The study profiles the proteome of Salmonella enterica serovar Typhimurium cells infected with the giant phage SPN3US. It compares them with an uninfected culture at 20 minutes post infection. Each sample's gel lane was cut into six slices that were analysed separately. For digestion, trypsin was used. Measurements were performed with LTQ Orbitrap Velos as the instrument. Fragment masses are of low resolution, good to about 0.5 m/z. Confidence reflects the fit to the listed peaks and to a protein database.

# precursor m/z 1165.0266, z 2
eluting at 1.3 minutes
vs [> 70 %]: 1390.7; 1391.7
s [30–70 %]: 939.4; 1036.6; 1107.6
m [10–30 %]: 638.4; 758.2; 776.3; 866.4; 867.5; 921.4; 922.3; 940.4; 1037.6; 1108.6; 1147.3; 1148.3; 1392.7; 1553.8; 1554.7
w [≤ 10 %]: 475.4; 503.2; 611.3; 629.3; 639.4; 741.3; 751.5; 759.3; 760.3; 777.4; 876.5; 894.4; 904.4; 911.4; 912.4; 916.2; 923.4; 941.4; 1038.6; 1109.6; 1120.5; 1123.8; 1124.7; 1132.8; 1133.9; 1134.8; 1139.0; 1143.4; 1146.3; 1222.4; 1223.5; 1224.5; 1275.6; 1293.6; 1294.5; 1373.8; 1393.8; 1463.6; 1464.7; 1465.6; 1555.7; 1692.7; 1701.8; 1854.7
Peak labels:
475.4 y4
638.4 y5 +Y
751.5 y6 +I
866.4 y7 +D
1036.6 y9 +GI
1107.6 y10 +A
1390.7 y13 +PGE
1553.8 y14 +Y
629.3 b5
776.3 b6 +M[+15.9949]
939.4 b7 +Y
1222.4 b10 +PGE
1463.6 b13 +AGI
1854.7 b16 +DIY
1373.8 y13-NH3
611.3 b5-H2O
758.2 b6-H2O
921.4 b7-H2O
911.4 a7
1293.6 y12 or b11
639.4 y5 13C
867.5 y7 13C
940.4 b7 13C
1108.6 y10 13C
1223.5 b10 13C
1391.7 y13 13C
1464.7 b13 13C
1554.7 y14 13C
Sequence: [+42.0106]-VNEDEM[+15.9949]YPGEAGIDIYNLTK
Estimated confidence: fair